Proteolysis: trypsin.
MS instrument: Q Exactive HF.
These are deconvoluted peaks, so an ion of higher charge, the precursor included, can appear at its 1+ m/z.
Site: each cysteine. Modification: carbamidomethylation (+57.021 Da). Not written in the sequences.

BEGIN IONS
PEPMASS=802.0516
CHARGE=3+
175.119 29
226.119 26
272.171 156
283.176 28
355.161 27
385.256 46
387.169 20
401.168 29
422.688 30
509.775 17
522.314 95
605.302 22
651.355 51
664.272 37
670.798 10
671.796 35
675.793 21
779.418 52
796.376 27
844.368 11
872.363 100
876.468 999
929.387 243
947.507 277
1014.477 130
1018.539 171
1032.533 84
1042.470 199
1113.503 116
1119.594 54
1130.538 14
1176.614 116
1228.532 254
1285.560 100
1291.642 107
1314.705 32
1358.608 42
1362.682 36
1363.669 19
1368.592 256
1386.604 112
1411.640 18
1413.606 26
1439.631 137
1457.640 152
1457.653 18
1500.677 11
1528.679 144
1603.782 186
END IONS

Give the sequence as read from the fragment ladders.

The precursor's neutral mass is 2403.133 Da, given m/z 802.0516 and charge 3+.

y-ion series, C-terminus onward, starting at 19.018 (water plus a proton):
y1 175.119: +156.101 = R
y2 272.171: +97.052 = P
y3 385.256: +113.085 = L/I
y4 522.314: +137.058 = H
y5 651.355: +129.041 = E
y6 779.418: +128.063 = Q
y7 876.468: +97.050 = P
y8 947.507: +71.039 = A
y9 1018.539: +71.032 = A
y10 1119.594: +101.055 = T
y11 1176.614: +57.020 = G
y12 1291.642: +115.028 = D
y13 1362.682: +71.040 = A
MH+ minus the last y ion: 1041.46 = an unread stretch

b series, read from the N-terminus, starting from a proton (1.007):
b ion 664.272: +663.265 = an unread stretch
b ion 872.363: +208.091 = a gap (could be A + H, in either order)
b ion 929.387: +57.024 = G
b ion 1042.470: +113.083 = L/I
b ion 1113.503: +71.033 = A
b ion 1228.532: +115.029 = D
b ion 1285.560: +57.028 = G
b ion 1386.604: +101.044 = T
b ion 1457.640: +71.036 = A
b ion 1528.679: +71.039 = A

What the steps support is [663.265 Da][208.091 Da]GLADGTAAPQEHLPR; they leave the rest open. Each L may be isoleucine.

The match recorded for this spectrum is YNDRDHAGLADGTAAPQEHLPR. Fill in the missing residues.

Gap 663.265 -> YNDRD (663.261)
Gap 208.091 -> HA (208.096)
Whole peptide: calculated 2403.132 Da, measured 2403.133.

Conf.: 0.99
Peak assignments: y1 (175.119), y2 (272.171), y3 (385.256), y4 (522.314), y5 (651.355), y6 (779.418), y7 (876.468), y8 (947.507), y9 (1018.539), y9++ (509.775), y10 (1119.594), y11 (1176.614), y12 (1291.642), y13 (1362.682), b5 (664.272), b6++ (401.168), b7 (872.363), b8 (929.387), b9 (1042.470), b10 (1113.503), b11 (1228.532), b12 (1285.560), b13 (1386.604), b14 (1457.640), b15 (1528.679), b13-H2O (1368.592), b14-H2O (1439.631), a7 (844.368), a9 (1014.477), a13 (1358.608), a15 (1500.677), precursor-NH3+++ (796.376), int PQ (226.119), int PQE (355.161), int PQEHL (605.302)